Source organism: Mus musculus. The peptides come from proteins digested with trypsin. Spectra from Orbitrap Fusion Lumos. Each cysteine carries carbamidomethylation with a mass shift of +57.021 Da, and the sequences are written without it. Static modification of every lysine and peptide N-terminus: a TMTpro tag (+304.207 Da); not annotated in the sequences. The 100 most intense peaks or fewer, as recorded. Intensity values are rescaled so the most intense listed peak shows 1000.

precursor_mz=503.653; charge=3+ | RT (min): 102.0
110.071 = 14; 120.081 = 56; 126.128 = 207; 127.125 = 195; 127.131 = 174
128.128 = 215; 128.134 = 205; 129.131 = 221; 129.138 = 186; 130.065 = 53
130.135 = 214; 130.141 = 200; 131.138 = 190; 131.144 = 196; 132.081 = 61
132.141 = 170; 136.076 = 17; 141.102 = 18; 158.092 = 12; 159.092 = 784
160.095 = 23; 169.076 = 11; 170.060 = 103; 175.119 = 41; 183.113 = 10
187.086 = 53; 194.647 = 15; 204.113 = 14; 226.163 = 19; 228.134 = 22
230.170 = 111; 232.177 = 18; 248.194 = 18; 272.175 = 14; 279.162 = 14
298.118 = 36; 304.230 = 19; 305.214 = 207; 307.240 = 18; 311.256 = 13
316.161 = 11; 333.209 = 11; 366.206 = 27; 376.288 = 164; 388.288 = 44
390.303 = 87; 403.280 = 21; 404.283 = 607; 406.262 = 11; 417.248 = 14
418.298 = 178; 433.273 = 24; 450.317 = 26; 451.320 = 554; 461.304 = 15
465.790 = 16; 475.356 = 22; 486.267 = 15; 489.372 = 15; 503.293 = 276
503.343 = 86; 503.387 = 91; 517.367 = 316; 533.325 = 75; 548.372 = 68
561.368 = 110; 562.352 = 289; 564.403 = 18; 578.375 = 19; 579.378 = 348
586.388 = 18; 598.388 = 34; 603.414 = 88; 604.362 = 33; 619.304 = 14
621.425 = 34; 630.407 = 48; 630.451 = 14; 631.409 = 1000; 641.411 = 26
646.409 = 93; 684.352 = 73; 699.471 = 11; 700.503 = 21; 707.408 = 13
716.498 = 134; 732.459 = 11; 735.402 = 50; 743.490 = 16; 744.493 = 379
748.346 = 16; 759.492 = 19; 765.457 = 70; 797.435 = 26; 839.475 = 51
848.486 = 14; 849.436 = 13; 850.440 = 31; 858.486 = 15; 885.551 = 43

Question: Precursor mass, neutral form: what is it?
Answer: 1507.937 Da, from (m/z − 1.00728) × 3.

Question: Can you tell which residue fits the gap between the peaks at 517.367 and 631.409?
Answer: The difference is 114.042, which corresponds to asparagine (N), residue mass 114.043.

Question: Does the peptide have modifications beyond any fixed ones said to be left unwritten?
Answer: No, there is none to report.

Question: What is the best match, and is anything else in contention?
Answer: VLNLWQK
Match probability: 98%

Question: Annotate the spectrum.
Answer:
126.128,tag reporter
127.125,tag reporter
127.131,tag reporter
128.128,tag reporter
128.134,tag reporter
129.131,tag reporter
129.138,tag reporter
130.135,tag reporter
130.141,tag reporter
131.138,tag reporter
131.144,tag reporter
132.141,tag reporter
159.092,W immonium
160.095,W immonium isotope
226.163,y1^2+
228.134,int(LN)
305.214,intact tag
376.288,a1
404.283,b1
451.320,y1
489.372,a2
517.367,b2
561.368,y2-H2O
562.352,y2-NH3
579.378,y2
603.414,a3
631.409,b3
716.498,a4
744.493,b4
765.457,y3

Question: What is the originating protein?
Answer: SR-related and CTD-associated factor 4 (Scaf4, Q7TSH6), residues 113 to 119; it is shared, with other genes numbering 1.

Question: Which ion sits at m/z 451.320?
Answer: It is y1 at m/z 451.320: the last residue (K), charge 1+.

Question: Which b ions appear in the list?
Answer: b1, b2, b3 and b4.

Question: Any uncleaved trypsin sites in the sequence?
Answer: Missed sites: 0.